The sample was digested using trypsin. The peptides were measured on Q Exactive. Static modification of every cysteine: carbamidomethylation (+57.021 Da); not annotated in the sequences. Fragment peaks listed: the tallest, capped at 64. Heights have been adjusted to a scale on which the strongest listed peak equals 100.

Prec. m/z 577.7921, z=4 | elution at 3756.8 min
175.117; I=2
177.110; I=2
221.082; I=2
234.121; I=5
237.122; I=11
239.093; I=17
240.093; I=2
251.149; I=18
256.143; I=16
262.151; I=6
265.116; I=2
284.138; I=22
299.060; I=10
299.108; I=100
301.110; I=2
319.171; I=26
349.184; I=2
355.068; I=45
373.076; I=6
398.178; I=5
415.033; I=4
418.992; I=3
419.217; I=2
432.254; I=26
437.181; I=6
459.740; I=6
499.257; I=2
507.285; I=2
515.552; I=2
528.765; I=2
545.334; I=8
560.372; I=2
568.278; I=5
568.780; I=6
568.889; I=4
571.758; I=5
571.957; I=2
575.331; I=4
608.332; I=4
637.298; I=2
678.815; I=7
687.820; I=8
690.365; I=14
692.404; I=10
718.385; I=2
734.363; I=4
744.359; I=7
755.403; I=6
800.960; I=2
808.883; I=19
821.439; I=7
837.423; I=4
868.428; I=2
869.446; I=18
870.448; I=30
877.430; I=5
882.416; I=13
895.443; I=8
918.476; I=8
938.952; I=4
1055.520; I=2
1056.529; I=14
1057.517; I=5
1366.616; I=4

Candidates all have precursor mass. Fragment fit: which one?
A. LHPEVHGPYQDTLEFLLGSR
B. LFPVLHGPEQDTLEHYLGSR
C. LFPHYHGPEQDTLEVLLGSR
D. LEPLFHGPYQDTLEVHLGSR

Best fit: A

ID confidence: very high, 99%
Peak assignments:
  175.117 y1
  262.151 y2
  319.171 y3
  432.254 y4
  545.334 y5
  692.404 y6
  821.439 y7
  251.149 b2
  637.298 b11++
  687.820 b12++
  744.359 b13++
  808.883 b14++
  882.416 b15++
  938.952 b16++
  678.815 b12-H2O++